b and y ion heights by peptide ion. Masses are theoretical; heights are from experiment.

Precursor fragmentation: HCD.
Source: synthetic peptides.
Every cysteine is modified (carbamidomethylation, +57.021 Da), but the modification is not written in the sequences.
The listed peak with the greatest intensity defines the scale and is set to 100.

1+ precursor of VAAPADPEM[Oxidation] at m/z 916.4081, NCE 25
166.053 3 y1
242.150 2 b3
295.096 2 y2
339.203 1 b4
392.149 100 y3
410.240 2 b5
507.176 21 y4
525.267 16 b6
675.265 92 y6
746.303 33 y7
751.362 7 b8

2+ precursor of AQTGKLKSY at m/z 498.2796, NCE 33
182.081 83 y1
200.103 97 b2
269.113 49 y2
301.151 13 b3
319.697 4 y5++
348.208 3 y6++
358.172 3 b4
364.227 1 b7++
397.208 39 y3
398.732 26 y7++
407.743 11 b8++
462.761 12 y8++
486.267 5 b5
510.292 21 y4
599.351 19 b6
638.387 10 y5
695.409 38 y6
727.446 10 b7
796.456 100 y7

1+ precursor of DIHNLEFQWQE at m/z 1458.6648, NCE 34
366.177 71 b3
462.198 9 y3
480.220 100 b4
593.304 72 b5
722.347 91 b6
737.325 2 y5
869.415 40 b7
979.452 4 y7
997.474 41 b8
1183.553 12 b9
1230.554 5 y9
1311.612 5 b10

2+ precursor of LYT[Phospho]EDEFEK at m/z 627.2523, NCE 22
147.113 13 y1
276.155 7 y2
277.155 55 b2
423.224 12 y3
458.169 16 b3
552.266 10 y4
570.710 32 y8++
587.211 5 b4
667.293 30 y5
702.238 6 b5
796.336 31 y6
831.281 3 b6
977.350 100 y7
978.349 30 b7
1107.392 5 b8
1140.413 22 y8

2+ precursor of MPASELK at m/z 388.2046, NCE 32
147.113 32 y1
229.101 3 b2
260.197 48 y2
300.138 4 b3
322.684 84 y6++
389.239 7 y3
476.271 39 y4
547.309 67 y5
644.361 100 y6

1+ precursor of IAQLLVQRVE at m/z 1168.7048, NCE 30
313.187 65 b3
403.230 21 y3
426.271 74 b4
531.289 25 y4
539.355 46 b5
630.357 25 y5
638.424 33 b6
743.441 16 y6
922.583 100 b8
1021.652 88 b9